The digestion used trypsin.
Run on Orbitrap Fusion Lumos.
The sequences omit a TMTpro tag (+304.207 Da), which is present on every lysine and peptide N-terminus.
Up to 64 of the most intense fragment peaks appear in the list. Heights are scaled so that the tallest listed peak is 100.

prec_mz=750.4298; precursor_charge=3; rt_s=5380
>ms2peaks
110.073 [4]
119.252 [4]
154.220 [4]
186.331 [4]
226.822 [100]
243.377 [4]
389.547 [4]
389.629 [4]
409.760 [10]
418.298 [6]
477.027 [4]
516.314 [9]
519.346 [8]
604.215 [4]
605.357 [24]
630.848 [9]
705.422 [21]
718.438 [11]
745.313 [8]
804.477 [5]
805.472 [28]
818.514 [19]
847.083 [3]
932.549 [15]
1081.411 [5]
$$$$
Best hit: LTWLNVNDALSID[Dehydrated]GK
Estimated confidence: probable
Chemical formula: C90[13C]14H167N21[15N]4O29 | Precursor error: -1.6 ppm | Bonds covered: 8 of 14 | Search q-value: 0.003 | Residues the ladder does not order: V6-L10, D13-K15
Peak assignments: b1 (418.30); b2 (519.35); y3 (605.36); b3 (705.42); y4 (718.44); y5 (805.47); b4 (818.51); b5 (932.55)